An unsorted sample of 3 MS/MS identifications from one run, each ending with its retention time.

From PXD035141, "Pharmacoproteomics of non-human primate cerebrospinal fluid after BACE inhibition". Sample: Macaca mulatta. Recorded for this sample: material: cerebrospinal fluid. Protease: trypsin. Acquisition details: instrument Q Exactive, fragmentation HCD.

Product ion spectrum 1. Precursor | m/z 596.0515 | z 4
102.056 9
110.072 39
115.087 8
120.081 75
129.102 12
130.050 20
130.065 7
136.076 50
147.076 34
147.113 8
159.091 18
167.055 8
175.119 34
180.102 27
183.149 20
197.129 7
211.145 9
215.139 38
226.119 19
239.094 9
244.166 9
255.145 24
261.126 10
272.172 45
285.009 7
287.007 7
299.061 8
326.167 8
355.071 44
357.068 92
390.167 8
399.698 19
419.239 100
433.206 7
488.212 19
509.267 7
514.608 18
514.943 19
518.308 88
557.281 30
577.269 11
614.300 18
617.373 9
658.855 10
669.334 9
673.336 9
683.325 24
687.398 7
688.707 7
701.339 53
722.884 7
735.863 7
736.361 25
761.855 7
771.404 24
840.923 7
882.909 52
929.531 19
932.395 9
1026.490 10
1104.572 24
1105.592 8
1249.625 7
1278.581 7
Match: WRVN[Deamidated]GSPIDNHPFAGDVVFPR
Match confidence: 95%
Runners-up: none
Marked peaks: 110.072 is imm(H), 120.081 is imm(F), 159.091 is imm(W), 175.119 is y1, 183.149 is int PI-CO, 211.145 is int PI, 255.145 is y2-NH3, 272.172 is y2, 326.167 is b2-NH3, 399.698 is b7^2, 419.239 is y3, 488.212 is int PFAGD, 518.308 is y4, 557.281 is b4, 577.269 is int PIDNH, 614.300 is b5, 617.373 is y5, 669.334 is y12-H2O^2, 683.325 is b6-H2O, 701.339 is b6, 735.863 is y13^2, 736.361 is b20^3, 771.404 is y7-H2O, 840.923 is y15^2, 882.909 is b16^2, 1026.490 is b9, 1104.572 is y10
Elution time: 134.8 minutes

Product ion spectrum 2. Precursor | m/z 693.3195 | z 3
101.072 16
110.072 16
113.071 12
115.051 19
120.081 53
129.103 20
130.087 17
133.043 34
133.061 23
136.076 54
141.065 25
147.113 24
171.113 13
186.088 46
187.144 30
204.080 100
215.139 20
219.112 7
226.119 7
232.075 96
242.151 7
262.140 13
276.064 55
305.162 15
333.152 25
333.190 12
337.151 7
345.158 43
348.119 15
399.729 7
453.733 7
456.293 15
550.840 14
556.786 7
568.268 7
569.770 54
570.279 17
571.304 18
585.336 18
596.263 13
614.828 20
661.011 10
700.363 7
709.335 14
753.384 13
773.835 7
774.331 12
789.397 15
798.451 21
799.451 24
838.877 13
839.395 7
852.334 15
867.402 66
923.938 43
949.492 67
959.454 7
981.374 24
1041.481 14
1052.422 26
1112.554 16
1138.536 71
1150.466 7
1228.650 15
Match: C[Carbamidomethyl]ALGLQC[Carbamidomethyl]HPPEDDEAPLR
Match confidence: 99%
Runners-up: none
Marked peaks: 101.072 is imm(Q), 110.072 is imm(H), 133.043 is a1, 204.080 is a2, 232.075 is b2, 242.151 is int ALG, 345.158 is b3, 456.293 is y4, 569.770 is y10^2, 585.336 is y5, 700.363 is y6, 773.835 is y13-NH3^2, 774.331 is y13-NH3^2 isotope, 838.877 is y14^2, 867.402 is y15^2, 923.938 is y16^2, 959.454 is y17^2, 1041.481 is y9, 1138.536 is y10
Elution time: 87.1 minutes

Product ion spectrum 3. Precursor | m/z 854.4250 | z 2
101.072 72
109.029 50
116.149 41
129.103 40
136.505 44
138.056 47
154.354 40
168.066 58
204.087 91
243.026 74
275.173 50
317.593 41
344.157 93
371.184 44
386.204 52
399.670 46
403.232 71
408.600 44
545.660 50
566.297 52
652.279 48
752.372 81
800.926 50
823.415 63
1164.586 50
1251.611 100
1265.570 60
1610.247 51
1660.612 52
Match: ASQGISNNLAWYQQK
Match confidence: 99%
Runners-up: none
Marked peaks: 101.072 is imm(Q), 129.103 is y1-H2O, 275.173 is y2, 344.157 is b4, 386.204 is y3-NH3, 403.232 is y3, 566.297 is y4, 752.372 is y5, 823.415 is y6, 1164.586 is y9, 1251.611 is y10
Elution time: 95.0 minutes